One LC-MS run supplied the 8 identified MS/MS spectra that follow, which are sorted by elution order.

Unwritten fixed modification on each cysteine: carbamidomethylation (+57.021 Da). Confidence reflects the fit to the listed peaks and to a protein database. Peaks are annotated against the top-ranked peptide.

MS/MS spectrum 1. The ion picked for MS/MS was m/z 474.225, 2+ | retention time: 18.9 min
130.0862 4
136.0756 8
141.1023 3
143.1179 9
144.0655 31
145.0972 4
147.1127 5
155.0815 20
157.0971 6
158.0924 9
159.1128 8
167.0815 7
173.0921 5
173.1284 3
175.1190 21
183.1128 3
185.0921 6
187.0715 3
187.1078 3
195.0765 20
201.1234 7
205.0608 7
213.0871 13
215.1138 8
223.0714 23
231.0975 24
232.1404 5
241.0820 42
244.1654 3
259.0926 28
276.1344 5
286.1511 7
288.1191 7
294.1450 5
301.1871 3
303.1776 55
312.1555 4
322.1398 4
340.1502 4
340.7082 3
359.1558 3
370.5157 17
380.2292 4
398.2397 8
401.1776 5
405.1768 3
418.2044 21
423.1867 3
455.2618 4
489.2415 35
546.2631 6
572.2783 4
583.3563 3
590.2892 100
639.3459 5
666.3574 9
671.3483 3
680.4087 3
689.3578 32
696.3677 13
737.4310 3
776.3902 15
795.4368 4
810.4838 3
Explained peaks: 144.0655 [a1]; 145.0972 [internal TA-CO]; 155.0815 [internal TA-H2O]; 158.0924 [y1-NH3]; 159.1128 [internal SV-CO]; 173.0921 [internal TA]; 173.1284 [internal VT-CO]; 175.1190 [y1]; 183.1128 [internal VT-H2O]; 187.0715 [internal AD]; 187.1078 [internal SV]; 201.1234 [internal VT]; 215.1138 [y2-NH3]; 231.0975 [a2]; 232.1404 [y2]; 241.0820 [b2-H2O]; 259.0926 [b2]; 286.1511 [y3-NH3]; 288.1191 [internal TAD]; 303.1776 [y3]; 340.1502 [b3-H2O]; 359.1558 [internal TADA]; 401.1776 [y4-NH3]; 418.2044 [y4]; 489.2415 [y5]; 572.2783 [y6-H2O]; 590.2892 [y6]; 671.3483 [y7-H2O]; 689.3578 [y7]; 776.3902 [y8]
Candidate: [Acetyl]-ESVTADAGR (0.99)
Formula: C37H62N12O17

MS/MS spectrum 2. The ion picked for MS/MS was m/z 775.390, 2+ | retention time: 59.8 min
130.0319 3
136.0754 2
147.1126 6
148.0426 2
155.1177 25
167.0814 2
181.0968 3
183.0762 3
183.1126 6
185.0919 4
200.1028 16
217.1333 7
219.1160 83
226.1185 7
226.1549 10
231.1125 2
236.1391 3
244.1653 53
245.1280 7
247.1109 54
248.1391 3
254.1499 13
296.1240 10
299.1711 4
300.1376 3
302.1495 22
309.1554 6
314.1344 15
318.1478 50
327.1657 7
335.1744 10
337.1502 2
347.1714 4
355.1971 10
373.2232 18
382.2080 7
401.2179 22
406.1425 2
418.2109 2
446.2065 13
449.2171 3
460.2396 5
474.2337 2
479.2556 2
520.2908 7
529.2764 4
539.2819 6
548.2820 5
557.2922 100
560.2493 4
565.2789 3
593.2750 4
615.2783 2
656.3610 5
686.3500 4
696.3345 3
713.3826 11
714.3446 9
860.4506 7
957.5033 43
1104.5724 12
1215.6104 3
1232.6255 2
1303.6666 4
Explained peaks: 147.1126 [y1]; 167.0814 [internal PS-H2O]; 183.1126 [b2-CH4SO]; 185.0919 [internal PS]; 200.1028 [internal AQ]; 217.1333 [internal FP-CO]; 219.1160 [a2]; 226.1549 [y2-H2O]; 244.1653 [y2]; 245.1280 [internal FP]; 247.1109 [b2]; 254.1499 [b3-CH4SO]; 296.1240 [internal PSE-H2O]; 299.1711 [internal VAQ]; 300.1376 [b3-H2O]; 302.1495 [internal PFG]; 314.1344 [internal PSE]; 318.1478 [b3]; 347.1714 [internal AQF]; 355.1971 [y3-H2O]; 382.2080 [b4-CH4SO]; 401.2179 [internal PFGV]; 418.2109 [a4]; 446.2065 [b4]; 449.2171 [internal FPFG]; 460.2396 [y4]; 479.2556 [y9^2]; 529.2764 [b5-CH4SO]; 539.2819 [y5-H2O]; 557.2922 [y5]; 565.2789 [a5]; 593.2750 [b5]; 656.3610 [y6]; 713.3826 [y7]; 860.4506 [y8]; 957.5033 [y9]; 1104.5724 [y10]; 1215.6104 [y11-NH3]; 1232.6255 [y11]; 1303.6666 [y12]
Candidate: M[Oxidation]VAQFPFGVPSEPK (0.99)
Formula: C72H108N16O20S

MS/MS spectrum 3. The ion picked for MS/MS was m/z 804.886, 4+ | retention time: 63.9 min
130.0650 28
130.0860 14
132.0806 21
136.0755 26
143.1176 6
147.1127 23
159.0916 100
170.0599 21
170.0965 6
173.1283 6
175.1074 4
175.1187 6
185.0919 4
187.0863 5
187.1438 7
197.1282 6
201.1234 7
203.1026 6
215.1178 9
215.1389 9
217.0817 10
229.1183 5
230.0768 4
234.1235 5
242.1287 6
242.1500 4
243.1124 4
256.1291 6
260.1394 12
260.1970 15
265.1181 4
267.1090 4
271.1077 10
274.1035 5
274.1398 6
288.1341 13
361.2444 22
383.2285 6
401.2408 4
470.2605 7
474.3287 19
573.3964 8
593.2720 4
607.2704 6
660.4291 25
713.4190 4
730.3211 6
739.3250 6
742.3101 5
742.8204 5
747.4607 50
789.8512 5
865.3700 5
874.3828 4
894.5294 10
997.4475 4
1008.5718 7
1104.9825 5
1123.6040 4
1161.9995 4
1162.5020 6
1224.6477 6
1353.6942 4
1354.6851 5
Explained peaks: 130.0860 [y1-NH3]; 136.0755 [imm Y]; 147.1127 [y1]; 159.0916 [imm W]; 173.1283 [internal TV-CO]; 175.1074 [internal TT-CO]; 185.0919 [internal TT-H2O]; 187.1438 [internal LT-CO]; 197.1282 [internal LT-H2O]; 201.1234 [internal TV]; 203.1026 [internal TT]; 215.1389 [internal LT]; 217.0817 [internal TD]; 229.1183 [internal VE]; 230.0768 [internal DN]; 256.1291 [internal SSV-H2O]; 260.1394 [a2]; 260.1970 [y2]; 265.1181 [internal YT]; 267.1090 [internal EH]; 274.1035 [internal TDG]; 274.1398 [internal SSV]; 288.1341 [b2]; 361.2444 [y3]; 401.2408 [internal SVLT]; 474.3287 [y4]; 573.3964 [y5]; 660.4291 [y6]; 747.4607 [y7]; 874.3828 [b15-NH3^2]; 894.5294 [y8]; 1008.5718 [y9]; 1104.9825 [b19^2]; 1123.6040 [y10]; 1161.9995 [b20^2]; 1162.5020 [b20^2 iso1]; 1224.6477 [y11]; 1353.6942 [y12]
Candidate: WTTDGSEIKTDEHYTVETDNFSSVLTIK (0.90)
Formula: C141H214N34O52

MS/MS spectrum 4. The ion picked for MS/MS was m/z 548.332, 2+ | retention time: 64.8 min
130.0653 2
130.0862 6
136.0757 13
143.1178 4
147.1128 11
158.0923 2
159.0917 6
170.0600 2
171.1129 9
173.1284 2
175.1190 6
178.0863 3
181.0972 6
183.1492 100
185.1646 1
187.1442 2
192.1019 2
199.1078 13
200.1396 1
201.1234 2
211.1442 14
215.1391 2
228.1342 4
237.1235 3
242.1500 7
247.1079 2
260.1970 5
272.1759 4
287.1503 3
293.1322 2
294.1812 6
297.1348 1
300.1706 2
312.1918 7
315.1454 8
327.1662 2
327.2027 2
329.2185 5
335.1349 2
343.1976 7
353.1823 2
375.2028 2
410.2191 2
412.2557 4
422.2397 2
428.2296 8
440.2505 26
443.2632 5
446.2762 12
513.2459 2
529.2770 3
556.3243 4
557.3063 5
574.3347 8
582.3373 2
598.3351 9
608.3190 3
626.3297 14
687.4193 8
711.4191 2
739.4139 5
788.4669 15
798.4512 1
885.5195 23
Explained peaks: 130.0862 [y1-NH3]; 147.1128 [y1]; 159.0917 [imm W]; 171.1129 [internal PT-CO]; 181.0972 [internal PT-H2O]; 183.1492 [a2]; 187.1442 [internal TI-CO]; 199.1078 [internal PT]; 211.1442 [b2]; 215.1391 [internal TI]; 242.1500 [internal IQ]; 260.1970 [y2]; 272.1759 [internal WI-CO]; 287.1503 [internal QW-CO]; 294.1812 [internal IPT-H2O]; 300.1706 [internal WI]; 312.1918 [internal IPT]; 315.1454 [internal QW]; 343.1976 [internal TIQ]; 428.2296 [internal IQW]; 440.2505 [internal PTIQ]; 443.2632 [y7^2]; 446.2762 [y3]; 529.2770 [internal TIQW]; 556.3243 [y4-H2O]; 557.3063 [y4-NH3]; 574.3347 [y4]; 626.3297 [internal PTIQW]; 687.4193 [y5]; 739.4139 [internal PTIQWI]; 788.4669 [y6]; 885.5195 [y7]
Candidate: PIPTIQWIK (0.99)
Formula: C54H86N12O12

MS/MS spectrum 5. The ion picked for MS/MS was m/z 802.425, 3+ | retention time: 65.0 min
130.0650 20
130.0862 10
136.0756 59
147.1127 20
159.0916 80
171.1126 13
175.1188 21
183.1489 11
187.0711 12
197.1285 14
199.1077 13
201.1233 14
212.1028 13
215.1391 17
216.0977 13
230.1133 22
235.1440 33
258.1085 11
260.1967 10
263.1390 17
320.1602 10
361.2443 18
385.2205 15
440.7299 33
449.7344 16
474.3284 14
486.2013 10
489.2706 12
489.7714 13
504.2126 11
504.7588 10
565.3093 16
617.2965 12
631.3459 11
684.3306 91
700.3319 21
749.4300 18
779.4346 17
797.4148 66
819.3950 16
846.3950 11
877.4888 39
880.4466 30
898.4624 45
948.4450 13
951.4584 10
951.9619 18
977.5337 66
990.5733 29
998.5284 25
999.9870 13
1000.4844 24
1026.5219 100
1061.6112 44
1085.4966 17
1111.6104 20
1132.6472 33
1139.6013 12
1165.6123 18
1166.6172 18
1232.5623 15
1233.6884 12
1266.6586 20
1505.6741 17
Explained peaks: 130.0862 [y1-NH3]; 147.1127 [y1]; 171.1126 [internal TP-CO]; 197.1285 [internal IT-H2O]; 199.1077 [internal TP]; 201.1233 [a2]; 212.1028 [internal TQ-H2O]; 215.1391 [internal IT]; 230.1133 [internal TQ]; 260.1967 [y2]; 361.2443 [y3]; 385.2205 [b3]; 440.7299 [b8-H2O^2]; 449.7344 [b8^2]; 474.3284 [y4]; 489.2706 [y9^2]; 489.7714 [y9^2 iso1]; 504.2126 [internal PTSSM]; 504.7588 [b9-H2O^2]; 617.2965 [internal PTSSML]; 684.3306 [b6]; 779.4346 [y7]; 797.4148 [b7]; 880.4466 [b8-H2O]; 898.4624 [b8]; 977.5337 [y9]; 998.5284 [a9]; 1026.5219 [b9]; 1111.6104 [a10]; 1139.6013 [b10]; 1165.6123 [y11]; 1166.6172 [y11 iso1]; 1266.6586 [y12]
Candidate: DIRPSDITQITSTPTSSMLTIK (0.99)
Formula: C102H177N27O37S

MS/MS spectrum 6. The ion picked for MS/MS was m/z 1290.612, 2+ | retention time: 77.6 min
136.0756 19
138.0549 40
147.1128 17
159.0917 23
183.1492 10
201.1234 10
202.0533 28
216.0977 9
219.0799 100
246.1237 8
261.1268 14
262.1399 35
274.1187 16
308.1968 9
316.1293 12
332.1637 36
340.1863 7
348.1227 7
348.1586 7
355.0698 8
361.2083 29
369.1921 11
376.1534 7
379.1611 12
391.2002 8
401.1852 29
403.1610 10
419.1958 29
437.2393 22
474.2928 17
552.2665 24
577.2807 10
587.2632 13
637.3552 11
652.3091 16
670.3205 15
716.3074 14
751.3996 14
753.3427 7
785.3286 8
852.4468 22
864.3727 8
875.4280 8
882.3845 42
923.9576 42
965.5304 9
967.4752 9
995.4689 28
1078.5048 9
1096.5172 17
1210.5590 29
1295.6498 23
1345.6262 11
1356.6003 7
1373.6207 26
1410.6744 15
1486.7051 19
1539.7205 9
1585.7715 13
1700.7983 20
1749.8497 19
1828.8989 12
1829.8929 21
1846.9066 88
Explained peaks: 136.0756 [imm Y]; 147.1128 [y1]; 159.0917 [imm W]; 201.1234 [internal LS]; 216.0977 [internal TN]; 219.0799 [b2]; 246.1237 [internal SW-CO]; 261.1268 [internal M[Oxidation]L]; 262.1399 [y2]; 274.1187 [internal SW]; 308.1968 [internal PPL]; 316.1293 [internal WE]; 332.1637 [b3]; 340.1863 [internal PLE]; 348.1586 [internal M[Oxidation]LS]; 361.2083 [y3]; 379.1611 [internal TNY]; 391.2002 [a4]; 401.1852 [b4-H2O]; 403.1610 [internal SWE]; 419.1958 [b4]; 437.2393 [internal EPPL]; 474.2928 [y4]; 552.2665 [internal PPLED]; 587.2632 [b5-H2O]; 637.3552 [y5]; 670.3205 [b6-CH4SO]; 716.3074 [b6-H2O]; 751.3996 [y6]; 852.4468 [y7]; 875.4280 [y16^2]; 923.9576 [y17^2]; 965.5304 [y8]; 1295.6498 [y12]; 1410.6744 [y13]; 1539.7205 [y14]; 1749.8497 [y16]; 1828.8989 [y17-H2O]; 1829.8929 [y17-NH3]; 1846.9066 [y17]
Candidate: AM[Oxidation]LSWEPPLEDGGSEITNYIVDK (0.99)
Formula: C114H174N26O40S

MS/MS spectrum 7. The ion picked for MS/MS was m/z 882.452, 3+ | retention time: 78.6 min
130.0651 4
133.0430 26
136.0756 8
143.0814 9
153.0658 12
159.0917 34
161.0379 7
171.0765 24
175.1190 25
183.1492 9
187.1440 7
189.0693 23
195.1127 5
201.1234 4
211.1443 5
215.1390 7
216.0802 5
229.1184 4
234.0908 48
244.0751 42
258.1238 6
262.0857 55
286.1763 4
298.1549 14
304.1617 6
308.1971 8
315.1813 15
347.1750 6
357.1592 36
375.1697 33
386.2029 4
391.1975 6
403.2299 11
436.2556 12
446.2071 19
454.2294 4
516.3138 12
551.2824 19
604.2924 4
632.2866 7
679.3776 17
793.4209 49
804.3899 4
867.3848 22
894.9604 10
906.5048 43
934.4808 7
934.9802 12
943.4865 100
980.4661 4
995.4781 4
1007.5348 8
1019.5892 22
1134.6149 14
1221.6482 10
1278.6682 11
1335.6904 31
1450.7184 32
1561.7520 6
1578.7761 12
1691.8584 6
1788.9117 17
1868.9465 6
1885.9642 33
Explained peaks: 133.0430 [a1]; 136.0756 [imm Y]; 159.0917 [imm W]; 175.1190 [y1]; 183.1492 [internal PL-CO]; 187.1440 [internal TL-CO]; 195.1127 [internal PP]; 201.1234 [internal DI-CO]; 211.1443 [internal PL]; 215.1390 [internal TL]; 229.1184 [internal DI]; 234.0908 [a2]; 244.0751 [b2-H2O]; 258.1238 [internal AW]; 262.0857 [b2]; 286.1763 [internal TLA]; 304.1617 [y2]; 308.1971 [internal PPL]; 315.1813 [internal WK]; 347.1750 [a3]; 357.1592 [b3-H2O]; 375.1697 [b3]; 386.2029 [y3-NH3]; 391.1975 [internal INY]; 403.2299 [y3]; 436.2556 [internal PPLQ]; 446.2071 [b4]; 454.2294 [internal PLQD]; 516.3138 [y4]; 551.2824 [internal PPLQD]; 604.2924 [a5]; 632.2866 [b5]; 679.3776 [y5]; 793.4209 [y6]; 894.9604 [y16^2]; 906.5048 [y7]; 934.4808 [y17-H2O^2]; 934.9802 [y17-NH3^2]; 943.4865 [y17^2]; 1007.5348 [y18^2]; 1019.5892 [y8]; 1134.6149 [y9]; 1221.6482 [y10]; 1278.6682 [y11]; 1335.6904 [y12]; 1450.7184 [y13]; 1561.7520 [y14-NH3]; 1578.7761 [y14]; 1691.8584 [y15]; 1788.9117 [y16]; 1868.9465 [y17-NH3]; 1885.9642 [y17]
Candidate: CTLAWKPPLQDGGSDIINYIVER (0.99)
Formula: C118H185N31O36S

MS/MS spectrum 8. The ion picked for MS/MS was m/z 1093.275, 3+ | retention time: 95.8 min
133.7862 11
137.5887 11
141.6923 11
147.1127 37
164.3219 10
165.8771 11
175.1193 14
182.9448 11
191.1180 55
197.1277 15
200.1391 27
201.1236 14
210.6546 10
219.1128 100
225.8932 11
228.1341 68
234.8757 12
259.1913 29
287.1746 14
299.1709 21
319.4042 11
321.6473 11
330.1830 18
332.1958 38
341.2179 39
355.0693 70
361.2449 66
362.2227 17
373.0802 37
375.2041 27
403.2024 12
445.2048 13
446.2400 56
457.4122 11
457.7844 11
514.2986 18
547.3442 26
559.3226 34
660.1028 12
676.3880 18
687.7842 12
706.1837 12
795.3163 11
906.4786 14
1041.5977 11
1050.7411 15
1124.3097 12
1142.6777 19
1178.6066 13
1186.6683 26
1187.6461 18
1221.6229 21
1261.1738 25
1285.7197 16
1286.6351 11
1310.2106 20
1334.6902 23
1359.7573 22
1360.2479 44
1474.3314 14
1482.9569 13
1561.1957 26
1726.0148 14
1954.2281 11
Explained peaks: 147.1127 [y1]; 191.1180 [a2]; 219.1128 [b2]; 330.1830 [y6-NH3^2]; 332.1958 [b3]; 341.2179 [internal INI]; 361.2449 [y3]; 375.2041 [internal FIN]; 446.2400 [b4]; 547.3442 [y5]; 559.3226 [b5]; 676.3880 [y6]; 906.4786 [y8]; 1221.6229 [y11]; 1310.2106 [y25^2]; 1359.7573 [y26^2]; 1360.2479 [y26^2 iso1]
Candidate: AFINIVVLDRPGPPTGPVVISDITEESVTLK via the M+1 peak (0.90)
Formula: C149H246N36O46

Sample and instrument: Sample species: Homo sapiens. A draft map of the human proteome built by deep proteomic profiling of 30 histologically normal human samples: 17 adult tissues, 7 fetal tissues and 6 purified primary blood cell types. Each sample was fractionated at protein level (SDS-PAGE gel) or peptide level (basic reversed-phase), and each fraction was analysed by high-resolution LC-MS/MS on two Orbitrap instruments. The sample: clinical group: histologically normal; time: fetal; material: heart; extract: SDS-PAGE gel protein fractionation; method: gel fractionation, LTQ Orbitrap Velos; fraction: 04. Proteolysis was carried out with trypsin. Peptides were fragmented with HCD.